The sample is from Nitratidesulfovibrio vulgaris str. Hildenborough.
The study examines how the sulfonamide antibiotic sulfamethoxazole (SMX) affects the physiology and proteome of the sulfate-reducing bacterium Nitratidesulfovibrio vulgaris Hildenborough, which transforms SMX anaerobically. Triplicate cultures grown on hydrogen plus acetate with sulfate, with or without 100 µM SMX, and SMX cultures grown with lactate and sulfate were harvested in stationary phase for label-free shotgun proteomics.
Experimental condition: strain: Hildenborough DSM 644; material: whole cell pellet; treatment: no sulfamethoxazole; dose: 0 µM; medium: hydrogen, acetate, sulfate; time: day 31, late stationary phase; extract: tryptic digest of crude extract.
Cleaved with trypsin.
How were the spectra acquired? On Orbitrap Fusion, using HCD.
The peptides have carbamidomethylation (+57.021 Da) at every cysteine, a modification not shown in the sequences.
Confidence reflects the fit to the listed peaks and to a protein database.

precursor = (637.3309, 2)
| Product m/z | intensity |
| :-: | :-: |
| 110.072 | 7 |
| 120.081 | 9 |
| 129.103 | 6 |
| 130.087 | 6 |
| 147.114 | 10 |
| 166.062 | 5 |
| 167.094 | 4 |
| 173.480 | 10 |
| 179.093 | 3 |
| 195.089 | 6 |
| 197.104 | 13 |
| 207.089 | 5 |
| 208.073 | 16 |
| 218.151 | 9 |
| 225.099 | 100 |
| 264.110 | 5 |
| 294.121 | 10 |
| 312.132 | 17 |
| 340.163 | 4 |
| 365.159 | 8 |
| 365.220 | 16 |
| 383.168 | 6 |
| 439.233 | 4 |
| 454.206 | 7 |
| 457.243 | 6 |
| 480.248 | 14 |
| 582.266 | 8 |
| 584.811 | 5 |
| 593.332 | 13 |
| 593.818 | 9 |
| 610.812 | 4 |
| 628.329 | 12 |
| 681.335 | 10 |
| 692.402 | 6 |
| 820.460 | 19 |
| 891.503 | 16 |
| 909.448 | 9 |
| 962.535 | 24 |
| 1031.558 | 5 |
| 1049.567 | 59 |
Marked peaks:
mz,ion
225.099,b2
1049.567,y11
962.535,y10
820.460,y8
312.132,b3
365.220,y3
891.503,y9
480.248,y4
197.104,a2
593.332,y5
628.329,p-H2O^2+
681.335,b8
294.121,b3-H2O
147.114,y1
120.081,F immonium
909.448,b10
593.818,y12^2+
218.151,y2
365.159,b4-H2O
582.266,b7
454.206,b5
110.072,H immonium
383.168,b4
129.103,y1-H2O
130.087,y1-NH3
692.402,y6
1031.558,y11-H2O
584.811,y12-H2O^2+
207.089,b2-H2O
Best candidate: SHSAAGAVIDFAK
Match probability: 0.99
Not ruled out: nothing close
Theoretical neutral mass: 1272.6463 Da; Mass error: +0.8 ppm; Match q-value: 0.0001; Taxon: Nitratidesulfovibrio vulgaris; Order taken from the database: G6-A7